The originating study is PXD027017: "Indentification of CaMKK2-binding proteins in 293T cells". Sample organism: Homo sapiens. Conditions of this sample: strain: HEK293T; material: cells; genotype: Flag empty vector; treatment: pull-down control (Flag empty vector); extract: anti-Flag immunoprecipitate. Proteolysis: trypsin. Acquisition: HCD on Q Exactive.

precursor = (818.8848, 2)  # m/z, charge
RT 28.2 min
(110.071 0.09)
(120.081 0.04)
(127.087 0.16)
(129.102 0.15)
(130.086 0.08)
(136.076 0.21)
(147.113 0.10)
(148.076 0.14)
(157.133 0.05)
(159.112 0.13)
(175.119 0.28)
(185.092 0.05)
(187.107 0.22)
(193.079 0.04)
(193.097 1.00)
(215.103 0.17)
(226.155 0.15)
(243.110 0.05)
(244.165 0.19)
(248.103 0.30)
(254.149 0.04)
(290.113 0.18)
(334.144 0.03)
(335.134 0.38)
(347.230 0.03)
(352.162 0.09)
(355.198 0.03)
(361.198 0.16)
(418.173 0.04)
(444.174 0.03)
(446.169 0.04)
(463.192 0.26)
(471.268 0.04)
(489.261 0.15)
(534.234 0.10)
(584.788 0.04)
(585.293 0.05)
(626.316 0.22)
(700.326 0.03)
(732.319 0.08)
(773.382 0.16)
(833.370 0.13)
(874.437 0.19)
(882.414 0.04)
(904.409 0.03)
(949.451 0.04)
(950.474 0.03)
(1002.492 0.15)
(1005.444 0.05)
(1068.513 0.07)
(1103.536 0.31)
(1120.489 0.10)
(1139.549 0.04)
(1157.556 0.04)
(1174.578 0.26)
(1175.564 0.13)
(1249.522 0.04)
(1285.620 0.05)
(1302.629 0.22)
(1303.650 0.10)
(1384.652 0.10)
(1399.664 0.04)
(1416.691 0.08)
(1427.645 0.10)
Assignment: [Carbamidomethyl]-YNQATQTFHQWR
Reliability: good
PTMs: carbamidomethylation on the N-terminus | Molecular formula: C73H101N23O21 | Calculated monoisotopic mass: 1635.7542 Da | Explained intensity: 55% | Bonds covered: 11 of 11 | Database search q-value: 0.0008
Peaks accounted for: 175.119 -> y_1, 361.198 -> y_2, 489.261 -> y_3, 626.316 -> y_4, 773.382 -> y_5, 874.437 -> y_6, 1002.492 -> y_7, 1103.536 -> y_8, 1174.578 -> y_9, 1302.629 -> y_10, 1416.691 -> y_11, 335.134 -> b_2, 463.192 -> b_3, 534.234 -> b_4, 1157.556 -> y_9-NH3, 1285.620 -> y_10-NH3, 1399.664 -> y_11-NH3, 700.326 -> y_11-NH3++, 446.169 -> b_3-NH3, 193.097 -> a_1, 243.110 -> NQ internal, 110.071 -> immonium H, 120.081 -> immonium F, 136.076 -> immonium Y